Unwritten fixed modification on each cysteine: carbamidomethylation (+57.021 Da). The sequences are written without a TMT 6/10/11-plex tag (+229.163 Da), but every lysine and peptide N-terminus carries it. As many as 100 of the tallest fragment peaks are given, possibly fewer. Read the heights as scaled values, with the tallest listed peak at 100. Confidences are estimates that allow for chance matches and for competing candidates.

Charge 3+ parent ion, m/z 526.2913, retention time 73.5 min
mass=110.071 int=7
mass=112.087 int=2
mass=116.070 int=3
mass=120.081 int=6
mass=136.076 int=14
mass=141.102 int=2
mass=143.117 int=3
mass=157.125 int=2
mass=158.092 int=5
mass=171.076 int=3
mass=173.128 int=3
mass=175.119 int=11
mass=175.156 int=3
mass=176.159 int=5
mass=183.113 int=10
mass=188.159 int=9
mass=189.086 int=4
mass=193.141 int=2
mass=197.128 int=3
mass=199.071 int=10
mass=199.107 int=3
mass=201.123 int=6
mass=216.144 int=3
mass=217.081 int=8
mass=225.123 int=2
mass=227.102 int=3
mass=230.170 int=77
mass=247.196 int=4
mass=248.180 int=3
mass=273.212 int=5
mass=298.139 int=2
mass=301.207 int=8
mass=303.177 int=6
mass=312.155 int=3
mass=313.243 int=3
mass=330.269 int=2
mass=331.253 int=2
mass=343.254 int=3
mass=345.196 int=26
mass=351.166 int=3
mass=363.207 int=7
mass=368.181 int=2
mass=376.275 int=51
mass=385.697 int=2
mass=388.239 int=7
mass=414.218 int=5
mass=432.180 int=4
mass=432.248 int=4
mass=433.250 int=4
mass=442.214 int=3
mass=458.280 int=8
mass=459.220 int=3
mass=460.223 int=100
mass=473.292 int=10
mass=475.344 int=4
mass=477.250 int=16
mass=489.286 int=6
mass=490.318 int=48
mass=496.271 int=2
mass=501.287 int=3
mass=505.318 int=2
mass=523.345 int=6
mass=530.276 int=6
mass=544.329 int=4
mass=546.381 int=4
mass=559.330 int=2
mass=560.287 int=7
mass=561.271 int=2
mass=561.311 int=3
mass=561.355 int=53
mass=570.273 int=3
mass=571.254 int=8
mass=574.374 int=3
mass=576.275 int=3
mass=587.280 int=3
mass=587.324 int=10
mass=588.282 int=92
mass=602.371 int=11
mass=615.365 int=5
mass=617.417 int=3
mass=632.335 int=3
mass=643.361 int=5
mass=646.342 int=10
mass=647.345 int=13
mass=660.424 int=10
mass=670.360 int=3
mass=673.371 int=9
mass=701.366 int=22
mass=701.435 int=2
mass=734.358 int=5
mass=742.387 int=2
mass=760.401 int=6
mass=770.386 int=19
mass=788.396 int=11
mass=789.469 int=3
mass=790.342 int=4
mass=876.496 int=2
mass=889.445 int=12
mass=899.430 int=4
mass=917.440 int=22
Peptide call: DN[+0.9840]QLSEVANK [firm, 99%]
PTMs: deamidation on N2
Formula: C61[13C]8H115N15[15N]2O24
Calculated mass: 1575.8510 Da
Share of listed intensity explained: 66%
Backbone bonds with an ion: 9 of 9
Taxon: Homo sapiens
Observed mass: 1575.852 Da
Stretches of unproven order: none
Peak annotations: 173.128 -> internal LS-CO | 183.113 -> internal LS-H2O | 189.086 -> internal SE-CO | 199.071 -> internal SE-H2O | 201.123 -> internal LS | 217.081 -> internal SE | 230.170 -> intact tag | 345.196 -> b1 | 376.275 -> y1 | 442.214 -> b2-H2O | 460.223 -> b2 | 473.292 -> y2-NH3 | 490.318 -> y2 | 544.329 -> y3-NH3 | 560.287 -> a3 | 561.355 -> y3 | 570.273 -> b3-H2O | 571.254 -> b3-NH3 | 588.282 -> b3 | 660.424 -> y4 | 673.371 -> a4 | 701.366 -> b4 | 760.401 -> a5 | 770.386 -> b5-H2O | 788.396 -> b5 | 789.469 -> y5 | 876.496 -> y6 | 889.445 -> a6 | 899.430 -> b6-H2O | 917.440 -> b6

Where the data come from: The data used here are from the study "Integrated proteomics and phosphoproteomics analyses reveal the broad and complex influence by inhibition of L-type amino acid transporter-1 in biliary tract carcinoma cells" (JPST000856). Organism(s): Homo sapiens. Protease for the digest: trypsin. Instrument for these spectra: Q Exactive.